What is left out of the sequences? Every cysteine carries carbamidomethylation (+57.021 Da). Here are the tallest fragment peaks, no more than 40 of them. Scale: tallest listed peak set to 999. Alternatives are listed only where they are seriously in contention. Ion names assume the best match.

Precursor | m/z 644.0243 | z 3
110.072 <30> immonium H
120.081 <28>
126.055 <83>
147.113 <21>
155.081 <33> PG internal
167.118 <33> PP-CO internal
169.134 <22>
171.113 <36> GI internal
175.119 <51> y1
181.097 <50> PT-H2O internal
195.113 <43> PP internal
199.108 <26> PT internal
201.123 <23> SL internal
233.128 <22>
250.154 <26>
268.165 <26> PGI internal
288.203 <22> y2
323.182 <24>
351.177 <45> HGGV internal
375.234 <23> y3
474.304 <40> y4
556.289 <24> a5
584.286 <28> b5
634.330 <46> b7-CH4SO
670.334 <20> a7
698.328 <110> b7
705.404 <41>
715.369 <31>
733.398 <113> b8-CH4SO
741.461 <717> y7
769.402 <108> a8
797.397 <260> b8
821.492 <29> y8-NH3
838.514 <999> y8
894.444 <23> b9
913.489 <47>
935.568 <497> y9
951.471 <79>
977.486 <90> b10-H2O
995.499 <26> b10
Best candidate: VSLM(ox)HGGVPTPPPGIVSIR
Probability: 99%
Chemical formula: C86H144N24O24S | Calculated mass: 1929.0506 Da | Precursor mass error: +0.2 ppm | Backbone bonds with an ion: 11 of 18 | Measured neutral mass: 1929.051 Da | Residues the ladder does not order: V1-H5, P13-I15

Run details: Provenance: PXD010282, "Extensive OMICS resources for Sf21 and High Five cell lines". Species in the dataset: Spodoptera frugiperda and Trichoplusia ni. Experimental condition: strain: Sf21; material: cells; extract: tryptic peptides, high pH reversed-phase prefractionated; method: MaxQuant Andromeda peak list, HCD FTMS. Cleaved with trypsin. Charge deconvolution was applied to those fragments whose charge was readable.